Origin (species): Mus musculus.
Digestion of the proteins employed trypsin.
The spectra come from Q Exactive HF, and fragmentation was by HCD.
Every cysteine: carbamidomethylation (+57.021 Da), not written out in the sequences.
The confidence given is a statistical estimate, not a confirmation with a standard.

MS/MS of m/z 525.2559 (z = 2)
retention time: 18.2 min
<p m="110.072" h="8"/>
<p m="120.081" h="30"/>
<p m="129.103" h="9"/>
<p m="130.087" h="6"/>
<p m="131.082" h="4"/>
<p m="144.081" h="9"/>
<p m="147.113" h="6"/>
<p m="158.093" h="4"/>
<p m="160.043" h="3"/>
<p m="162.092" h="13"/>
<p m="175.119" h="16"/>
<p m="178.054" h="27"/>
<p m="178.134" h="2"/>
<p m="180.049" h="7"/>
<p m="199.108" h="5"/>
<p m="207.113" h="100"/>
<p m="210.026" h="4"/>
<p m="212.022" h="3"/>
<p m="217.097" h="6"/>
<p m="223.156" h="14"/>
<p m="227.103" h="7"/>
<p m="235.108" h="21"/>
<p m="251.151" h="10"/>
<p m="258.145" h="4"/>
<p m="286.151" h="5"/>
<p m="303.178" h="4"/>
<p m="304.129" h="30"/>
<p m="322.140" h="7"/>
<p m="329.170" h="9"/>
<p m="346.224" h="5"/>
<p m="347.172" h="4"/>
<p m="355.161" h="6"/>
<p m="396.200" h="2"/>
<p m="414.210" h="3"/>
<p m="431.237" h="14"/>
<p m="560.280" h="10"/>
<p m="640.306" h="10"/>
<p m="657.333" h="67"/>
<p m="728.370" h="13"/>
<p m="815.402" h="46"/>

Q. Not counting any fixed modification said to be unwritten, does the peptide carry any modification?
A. No reportable modification.

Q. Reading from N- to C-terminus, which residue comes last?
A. R, arginine.

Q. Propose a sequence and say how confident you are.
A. SFSAPEQQR
Match probability: 99%

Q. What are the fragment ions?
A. 120.081 = Imm-F, 158.093 = y(1)-NH3, 175.119 = y(1), 199.108 = int(PE-CO), 207.113 = a(2), 217.097 = b(2)-H2O, 227.103 = int(PE), 235.108 = b(2), 286.151 = y(2)-NH3, 303.178 = y(2), 304.129 = b(3)-H2O, 322.140 = b(3), 329.170 = y(5)++, 355.161 = int(PEQ), 414.210 = y(3)-NH3, 431.237 = y(3), 560.280 = y(4), 640.306 = y(5)-NH3, 657.333 = y(5), 728.370 = y(6), 815.402 = y(7)

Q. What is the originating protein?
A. Catalase (Cat, P24270), residues 408 to 416.

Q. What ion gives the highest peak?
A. m/z 207.113, ion a(2), the first 2 residues (SF), charge 1+, minus CO.

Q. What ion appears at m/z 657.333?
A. m/z 657.333 is labelled y(5), which refers to the last 5 residues (PEQQR), charge 1+.

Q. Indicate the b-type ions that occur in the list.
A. b2 and b3.